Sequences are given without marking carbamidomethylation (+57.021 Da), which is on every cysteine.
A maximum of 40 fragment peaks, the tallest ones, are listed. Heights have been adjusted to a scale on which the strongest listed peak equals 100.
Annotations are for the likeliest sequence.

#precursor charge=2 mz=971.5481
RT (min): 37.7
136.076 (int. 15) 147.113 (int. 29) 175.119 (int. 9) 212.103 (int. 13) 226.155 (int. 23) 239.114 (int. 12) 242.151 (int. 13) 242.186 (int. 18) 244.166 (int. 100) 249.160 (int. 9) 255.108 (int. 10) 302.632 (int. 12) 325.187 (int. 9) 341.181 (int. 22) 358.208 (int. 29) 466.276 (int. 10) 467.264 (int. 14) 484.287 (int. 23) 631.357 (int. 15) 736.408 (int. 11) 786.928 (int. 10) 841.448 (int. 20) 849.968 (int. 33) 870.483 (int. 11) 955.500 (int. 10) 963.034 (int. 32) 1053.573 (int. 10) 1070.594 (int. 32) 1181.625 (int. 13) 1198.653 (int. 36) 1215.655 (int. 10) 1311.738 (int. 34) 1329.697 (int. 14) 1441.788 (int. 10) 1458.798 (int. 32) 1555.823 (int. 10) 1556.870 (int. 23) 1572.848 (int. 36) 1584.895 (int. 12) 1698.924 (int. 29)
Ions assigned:
y(1)	147.11
y(2)	244.17
y(3)	358.21
y(7)	870.48
y(9)	1070.59
y(10)	1198.65
y(11)	1311.74
y(12)	1458.80
y(13)	1572.85
y(13)(2+)	786.93
b(3)	242.15
b(5)	484.29
b(6)	631.36
b(13)(2+)	736.41
b(14)	1584.90
b(15)	1698.92
b(15)(2+)	849.97
y(2)-18	226.16
y(3)-17	341.18
y(9)-17	1053.57
y(10)-17	1181.63
y(12)-17	1441.79
y(13)-17	1555.82
b(5)-18	466.28
b(5)-17	467.26
b(15)-17(2+)	841.45
precursor-17(2+)	963.03
internal NP	212.10
internal IK	242.19
internal INP	325.19
Sequence: GAIKNFLQSLRENINPK
Match confidence: 99%
Calculated monoisotopic mass: 1941.0796 Da; Precursor mass error: +1.1 ppm; Cleavages seen: 11 of 16; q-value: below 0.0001; Organism: Echinococcus multilocularis; Precursor neutral mass: 1941.082 Da; Order not shown by the fragments: G1-I3, S9-L10, R11-N13

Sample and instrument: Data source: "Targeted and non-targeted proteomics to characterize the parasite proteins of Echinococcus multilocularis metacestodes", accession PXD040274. Taxon: Echinococcus multilocularis. Sample details: material: metacestode vesicle tissue; method: nanoLC C18, Q Exactive, data-dependent label-free. Cleavage enzyme: trypsin. Fragment ions were generated by HCD.